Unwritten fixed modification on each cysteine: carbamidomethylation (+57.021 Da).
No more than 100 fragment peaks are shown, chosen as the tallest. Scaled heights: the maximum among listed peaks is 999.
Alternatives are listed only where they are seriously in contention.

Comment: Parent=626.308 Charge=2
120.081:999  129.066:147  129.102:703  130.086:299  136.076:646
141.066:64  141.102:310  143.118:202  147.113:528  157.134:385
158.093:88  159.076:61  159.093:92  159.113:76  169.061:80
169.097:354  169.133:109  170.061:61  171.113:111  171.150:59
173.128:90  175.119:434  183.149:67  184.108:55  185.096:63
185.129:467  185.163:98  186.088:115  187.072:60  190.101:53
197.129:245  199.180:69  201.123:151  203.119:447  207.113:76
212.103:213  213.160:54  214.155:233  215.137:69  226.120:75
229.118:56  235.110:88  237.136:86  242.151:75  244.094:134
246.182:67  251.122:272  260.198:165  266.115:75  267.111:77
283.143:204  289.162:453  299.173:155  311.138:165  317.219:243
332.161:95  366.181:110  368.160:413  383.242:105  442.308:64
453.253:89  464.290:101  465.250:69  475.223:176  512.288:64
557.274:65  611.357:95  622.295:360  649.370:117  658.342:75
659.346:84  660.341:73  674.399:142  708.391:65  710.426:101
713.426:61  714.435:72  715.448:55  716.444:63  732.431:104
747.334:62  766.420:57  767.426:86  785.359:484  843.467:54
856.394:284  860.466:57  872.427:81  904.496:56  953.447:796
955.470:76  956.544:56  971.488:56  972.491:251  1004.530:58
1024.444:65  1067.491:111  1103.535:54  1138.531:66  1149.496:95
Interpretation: LANPAYFADNR
ID confidence: almost certain
Calculated mass: 1250.6044 Da; Matched intensity: 36%; Backbone bonds with an ion: 9 of 10
Peak labels: imm(F) = 120.081; imm(Y) = 136.076; a(2) = 157.134; y(1)-17 = 158.093; y(1) = 175.119; b(2) = 185.129; y(2) = 289.162; b(3) = 299.173; internal-PAY = 332.161; y(4) = 475.223; y(5) = 622.295; y(6) = 785.359; y(7) = 856.394; y(8) = 953.447; y(9) = 1067.491; y(10) = 1138.531

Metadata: Digestion enzyme: trypsin. Acquisition details: instrument Q Exactive HF, fragmentation HCD.